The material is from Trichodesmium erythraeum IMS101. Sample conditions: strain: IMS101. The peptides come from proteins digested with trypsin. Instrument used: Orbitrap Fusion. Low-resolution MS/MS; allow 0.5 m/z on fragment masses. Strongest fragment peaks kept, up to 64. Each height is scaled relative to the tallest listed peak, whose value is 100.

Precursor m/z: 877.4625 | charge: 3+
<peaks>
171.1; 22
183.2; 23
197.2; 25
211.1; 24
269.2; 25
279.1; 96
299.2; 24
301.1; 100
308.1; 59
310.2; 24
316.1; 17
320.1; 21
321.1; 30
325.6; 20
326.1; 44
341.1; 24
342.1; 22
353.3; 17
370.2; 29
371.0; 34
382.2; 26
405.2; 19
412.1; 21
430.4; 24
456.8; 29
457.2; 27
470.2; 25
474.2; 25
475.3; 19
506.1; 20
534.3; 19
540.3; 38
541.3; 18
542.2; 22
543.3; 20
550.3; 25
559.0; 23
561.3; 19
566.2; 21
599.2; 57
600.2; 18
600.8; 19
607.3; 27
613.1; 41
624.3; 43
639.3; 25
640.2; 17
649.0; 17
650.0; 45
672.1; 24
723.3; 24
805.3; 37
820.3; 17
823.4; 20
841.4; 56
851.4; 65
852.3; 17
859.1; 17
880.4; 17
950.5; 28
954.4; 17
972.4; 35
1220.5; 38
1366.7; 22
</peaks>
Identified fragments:
mz,ion
310.2,y2
624.3,y5
723.3,y6
851.4,y8
950.5,y9
1220.5,y12
326.1,b3
457.2,b4
805.3,b15++
841.4,b16++
954.4,b19++
607.3,y5-NH3
308.1,b3-H2O
639.3,a6
852.3,y8 iso1
Plausible peptides:
#1 [-17.0265]-QTIMPLLSEVSDIAQAVGAVNTVYK | 90%
Modifications: cyclisation to pyroglutamate on the N-terminus
Matched intensity: 29%
Bond coverage: 9 of 24
From protein: Shikimate dehydrogenase (NADP(+)) (aroE, Q113A7)
Position in protein: 79-103
Taxon: Trichodesmium erythraeum
Neutral mass: 2629.366 Da
Residues whose order the peaks leave open: Q1-I3, P5-I13, A14-Q15, G18-A19, N21-V23, Y24-K25